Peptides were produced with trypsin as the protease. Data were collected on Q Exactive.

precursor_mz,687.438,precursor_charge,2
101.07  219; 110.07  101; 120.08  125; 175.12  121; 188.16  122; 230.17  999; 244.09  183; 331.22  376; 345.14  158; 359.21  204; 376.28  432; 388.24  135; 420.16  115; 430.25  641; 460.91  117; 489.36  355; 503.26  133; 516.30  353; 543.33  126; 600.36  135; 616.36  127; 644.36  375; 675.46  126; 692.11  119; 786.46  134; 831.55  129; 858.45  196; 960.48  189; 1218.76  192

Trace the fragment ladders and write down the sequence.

Charge 2+ and m/z 687.438 put the neutral mass of the precursor at 1372.861 Da.

The y ions, taken from the C-terminus, build up from water plus a proton (19.018):
y1 376.28: +357.26 = K(+229.16)
y2 489.36: +113.08 = L/I
y4 675.46: +186.10 = perhaps S + V (order unknown)
y? 831.55: +156.09 = perhaps R, or G + V (order unknown)
MH+ minus the last y ion: 542.32 = an unassigned stretch

Reading the b ions from the N-terminus, with a proton (1.007) as the start:
b1 359.21: +358.20 = E with the terminal +229.16
b2 430.25: +71.04 = A
b3 543.33: +113.08 = L/I
b4 600.36: +57.03 = G
b6 786.46: +186.10 = perhaps S + V (order unknown)
From the final b ion to the full peptide (MH+, water subtracted): 569.40 = an unassigned stretch

Across the two ladders, b 600.36 to the complement of y 675.46: 99.06 = V
Across the two ladders, b 786.46 to the complement of y 675.46: 87.04 = S
Across the two ladders, b 786.46 to the complement of y 489.36: 99.06 = V

Match: [TMT6plex]-EAIGVSVLK[TMT6plex], calculated mass 1372.870 Da. The steps do not tell L from I, so the letters chosen there are not shown by the ladders.

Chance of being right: 99%
Annotation: [(376.28, "y1"), (489.36, "y2"), (675.46, "y4"), (831.55, "y6"), (359.21, "b1"), (430.25, "b2"), (543.33, "b3"), (600.36, "b4"), (786.46, "b6"), (331.22, "a1"), (230.17, "cleaved tag")]